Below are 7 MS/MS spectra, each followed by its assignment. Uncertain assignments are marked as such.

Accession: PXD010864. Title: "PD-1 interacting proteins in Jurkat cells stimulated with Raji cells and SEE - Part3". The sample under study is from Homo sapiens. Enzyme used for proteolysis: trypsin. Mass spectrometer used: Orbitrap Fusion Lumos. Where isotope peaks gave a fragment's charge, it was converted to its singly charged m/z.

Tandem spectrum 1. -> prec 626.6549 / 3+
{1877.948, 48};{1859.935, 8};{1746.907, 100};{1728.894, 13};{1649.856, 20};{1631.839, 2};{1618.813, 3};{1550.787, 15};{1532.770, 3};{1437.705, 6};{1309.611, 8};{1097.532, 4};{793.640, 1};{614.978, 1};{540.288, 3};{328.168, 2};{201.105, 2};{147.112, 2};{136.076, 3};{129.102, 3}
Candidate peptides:
* MPVIKPDIANWELSVK with a calcium ion in place of two protons (+37.947 Da); the site is not settled (40%)
Fragment annotation: {"129.10": "y1-H2O", "147.11": "y1", "201.11": "a2", "328.17": "b3", "1097.53": "y9", "1309.61": "y11", "1437.71": "y12", "1532.77": "y13-H2O", "1550.79": "y13", "1631.84": "y14-H2O", "1649.86": "y14", "1728.89": "y15-H2O", "1746.91": "y15", "1877.95": "precursor"}

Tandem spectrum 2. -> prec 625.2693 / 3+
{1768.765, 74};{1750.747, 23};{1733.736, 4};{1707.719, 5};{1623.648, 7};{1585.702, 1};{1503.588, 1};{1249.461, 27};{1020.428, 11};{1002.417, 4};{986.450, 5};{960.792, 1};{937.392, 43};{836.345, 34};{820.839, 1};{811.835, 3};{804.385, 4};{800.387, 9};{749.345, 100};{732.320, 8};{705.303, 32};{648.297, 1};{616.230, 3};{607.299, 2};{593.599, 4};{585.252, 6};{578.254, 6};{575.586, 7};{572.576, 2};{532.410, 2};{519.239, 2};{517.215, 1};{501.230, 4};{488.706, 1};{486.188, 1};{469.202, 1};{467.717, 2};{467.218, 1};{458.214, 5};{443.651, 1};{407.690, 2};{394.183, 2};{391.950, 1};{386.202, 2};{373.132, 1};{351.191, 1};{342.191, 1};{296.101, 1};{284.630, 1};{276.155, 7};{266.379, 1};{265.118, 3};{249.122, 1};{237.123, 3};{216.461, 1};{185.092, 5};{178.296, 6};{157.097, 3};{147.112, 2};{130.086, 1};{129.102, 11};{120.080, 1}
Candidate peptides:
* KQEDFM(cam)TTMDANEEK (75%)
Fragment annotation: {"120.08": "b2-H2O²⁺", "129.10": "y1-H2O", "130.09": "y1-NH3", "147.11": "y1", "185.09": "b3-NH3²⁺", "276.16": "y2", "373.13": "int(QED)", "386.20": "b3", "469.20": "b7²⁺", "501.23": "b4", "519.24": "y4", "585.25": "b9²⁺", "648.30": "b5", "705.30": "y6", "937.39": "precursor²⁺"}

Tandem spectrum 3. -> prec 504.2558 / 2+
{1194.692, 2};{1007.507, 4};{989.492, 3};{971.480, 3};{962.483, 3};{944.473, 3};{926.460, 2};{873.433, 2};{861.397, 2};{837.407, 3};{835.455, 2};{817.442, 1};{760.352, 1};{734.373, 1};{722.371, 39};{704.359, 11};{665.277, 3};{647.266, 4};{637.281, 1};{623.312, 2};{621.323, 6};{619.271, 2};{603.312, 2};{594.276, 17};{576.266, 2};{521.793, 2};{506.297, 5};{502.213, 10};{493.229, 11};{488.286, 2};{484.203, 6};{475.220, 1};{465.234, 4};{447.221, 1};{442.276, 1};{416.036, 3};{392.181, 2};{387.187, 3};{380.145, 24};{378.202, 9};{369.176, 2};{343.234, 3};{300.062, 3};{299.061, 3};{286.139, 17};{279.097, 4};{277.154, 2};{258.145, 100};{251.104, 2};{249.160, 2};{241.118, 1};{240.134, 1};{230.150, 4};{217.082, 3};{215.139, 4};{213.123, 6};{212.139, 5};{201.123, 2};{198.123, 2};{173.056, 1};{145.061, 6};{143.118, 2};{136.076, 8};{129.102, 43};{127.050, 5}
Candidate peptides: unassigned

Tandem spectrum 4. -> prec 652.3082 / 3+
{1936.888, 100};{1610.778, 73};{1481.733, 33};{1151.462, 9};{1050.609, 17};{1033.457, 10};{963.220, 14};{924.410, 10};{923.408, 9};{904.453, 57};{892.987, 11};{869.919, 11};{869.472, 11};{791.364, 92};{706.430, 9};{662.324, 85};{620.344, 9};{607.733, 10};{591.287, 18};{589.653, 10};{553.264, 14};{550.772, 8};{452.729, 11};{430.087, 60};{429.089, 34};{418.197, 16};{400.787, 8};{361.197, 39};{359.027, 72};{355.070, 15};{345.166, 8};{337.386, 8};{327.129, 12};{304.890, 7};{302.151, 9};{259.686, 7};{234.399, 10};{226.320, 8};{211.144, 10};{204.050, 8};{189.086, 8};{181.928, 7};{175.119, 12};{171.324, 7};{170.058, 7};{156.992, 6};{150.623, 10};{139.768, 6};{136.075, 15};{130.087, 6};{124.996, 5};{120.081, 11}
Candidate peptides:
* ESQEQSLVQLEATEWR plus a sodium ion in place of a proton (+21.982 Da), site not determined (90%)
Fragment annotation: {"175.12": "y1", "189.09": "a2", "327.13": "b3-H2O", "361.20": "y2", "452.73": "y7²⁺", "591.29": "y4", "662.32": "y5", "791.36": "y6", "869.92": "y14²⁺", "904.45": "y7", "923.41": "b8", "924.41": "b8 13C", "1033.46": "b9-H2O", "1610.78": "y13"}

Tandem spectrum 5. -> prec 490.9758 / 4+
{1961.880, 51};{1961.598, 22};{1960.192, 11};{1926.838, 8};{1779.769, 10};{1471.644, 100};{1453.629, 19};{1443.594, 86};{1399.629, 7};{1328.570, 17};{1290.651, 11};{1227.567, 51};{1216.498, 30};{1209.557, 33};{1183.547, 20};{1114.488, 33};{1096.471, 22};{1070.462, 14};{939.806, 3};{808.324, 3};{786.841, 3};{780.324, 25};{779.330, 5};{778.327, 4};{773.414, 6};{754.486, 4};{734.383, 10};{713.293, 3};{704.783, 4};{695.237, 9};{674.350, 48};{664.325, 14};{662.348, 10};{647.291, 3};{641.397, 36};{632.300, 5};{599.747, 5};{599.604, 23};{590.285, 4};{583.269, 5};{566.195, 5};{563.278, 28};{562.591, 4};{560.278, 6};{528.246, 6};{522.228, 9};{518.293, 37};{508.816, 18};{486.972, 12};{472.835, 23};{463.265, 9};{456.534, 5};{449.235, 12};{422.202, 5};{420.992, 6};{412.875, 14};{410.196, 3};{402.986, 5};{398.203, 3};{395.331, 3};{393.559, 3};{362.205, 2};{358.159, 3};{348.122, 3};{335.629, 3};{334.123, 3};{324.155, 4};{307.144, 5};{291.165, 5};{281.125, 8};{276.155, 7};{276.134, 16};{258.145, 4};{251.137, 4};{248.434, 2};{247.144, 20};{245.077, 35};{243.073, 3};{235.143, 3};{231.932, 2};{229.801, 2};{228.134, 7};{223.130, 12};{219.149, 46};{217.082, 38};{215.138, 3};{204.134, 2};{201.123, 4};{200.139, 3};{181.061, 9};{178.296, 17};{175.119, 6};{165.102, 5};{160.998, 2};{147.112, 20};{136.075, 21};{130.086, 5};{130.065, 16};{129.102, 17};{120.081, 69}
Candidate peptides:
* FQIQDISVETEDNKEK with a calcium ion in place of two protons (+37.947 Da) (unlocalised) (90%)
Fragment annotation: {"120.08": "immonium F", "129.10": "y1-H2O", "130.09": "y1-NH3", "147.11": "y1", "251.14": "y4-NH3²⁺", "258.15": "y2-H2O", "276.13": "b2", "276.16": "y2", "518.29": "y4", "562.59": "y14³⁺", "599.75": "y10-H2O²⁺", "632.30": "b5", "778.33": "y13-NH3²⁺", "786.84": "y13²⁺", "1216.50": "y10", "1328.57": "b11", "1443.59": "b12"}

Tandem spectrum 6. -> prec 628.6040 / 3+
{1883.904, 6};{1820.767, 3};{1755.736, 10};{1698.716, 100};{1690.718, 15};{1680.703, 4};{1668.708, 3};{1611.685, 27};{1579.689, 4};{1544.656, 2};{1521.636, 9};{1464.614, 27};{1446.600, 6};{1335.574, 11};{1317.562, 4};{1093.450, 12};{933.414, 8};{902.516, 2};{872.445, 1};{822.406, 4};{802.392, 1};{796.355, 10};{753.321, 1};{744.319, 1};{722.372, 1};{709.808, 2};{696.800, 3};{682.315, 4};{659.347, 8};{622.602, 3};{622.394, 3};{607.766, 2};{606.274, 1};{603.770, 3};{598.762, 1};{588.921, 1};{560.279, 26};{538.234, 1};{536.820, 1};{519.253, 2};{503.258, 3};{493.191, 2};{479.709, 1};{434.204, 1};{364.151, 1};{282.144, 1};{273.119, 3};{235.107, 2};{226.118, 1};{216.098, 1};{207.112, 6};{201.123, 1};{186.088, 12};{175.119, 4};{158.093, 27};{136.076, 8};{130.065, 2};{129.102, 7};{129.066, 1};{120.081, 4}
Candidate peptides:
* GASFE(cam)ELC(cam)HNYTQDR (30%)
* (cam)-GASFEELC(cam)HNYTQDR (30%)
* GASFEE(cam)LC(cam)HNYTQDR (15%)
Localization is not certain.
Fragment annotation (top candidate): {"120.08": "immonium F", "129.07": "b2", "136.08": "immonium Y", "158.09": "y1-NH3", "175.12": "y1", "216.10": "b3", "273.12": "y2-NH3", "519.25": "y4", "603.77": "y9²⁺", "622.60": "precursor-H2O³⁺", "682.32": "y5", "796.36": "y6", "933.41": "y7", "1093.45": "y8", "1317.56": "y10-H2O", "1335.57": "y10", "1521.64": "y11", "1668.71": "y12", "1755.74": "y13"}

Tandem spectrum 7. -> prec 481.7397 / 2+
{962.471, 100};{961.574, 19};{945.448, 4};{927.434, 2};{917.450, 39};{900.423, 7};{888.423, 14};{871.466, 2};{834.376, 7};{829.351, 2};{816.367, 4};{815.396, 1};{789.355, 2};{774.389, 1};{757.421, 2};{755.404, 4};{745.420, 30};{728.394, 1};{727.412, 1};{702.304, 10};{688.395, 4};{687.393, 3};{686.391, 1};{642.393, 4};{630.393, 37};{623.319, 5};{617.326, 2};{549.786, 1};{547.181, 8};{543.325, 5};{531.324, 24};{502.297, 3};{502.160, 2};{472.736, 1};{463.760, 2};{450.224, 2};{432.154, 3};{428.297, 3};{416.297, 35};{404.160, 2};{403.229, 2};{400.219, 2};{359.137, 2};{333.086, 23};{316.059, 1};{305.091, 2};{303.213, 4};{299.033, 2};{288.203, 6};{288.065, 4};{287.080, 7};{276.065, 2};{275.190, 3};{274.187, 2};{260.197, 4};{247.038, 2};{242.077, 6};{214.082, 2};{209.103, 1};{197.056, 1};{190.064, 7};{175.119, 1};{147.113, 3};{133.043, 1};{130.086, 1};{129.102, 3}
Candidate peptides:
* (cam)-C(cam)DVDIRK (90%)
Fragment annotation: {"129.10": "y1-H2O", "130.09": "y1-NH3", "133.04": "immonium C(cam)", "147.11": "y1", "190.06": "a1", "303.21": "y2", "305.09": "a2", "333.09": "b2", "404.16": "a3", "416.30": "y3", "432.15": "b3", "472.74": "precursor-H2O²⁺", "531.32": "y4", "547.18": "b4", "630.39": "y5", "727.41": "y6-H2O", "728.39": "y6-NH3", "745.42": "y6", "816.37": "b6", "962.47": "precursor"}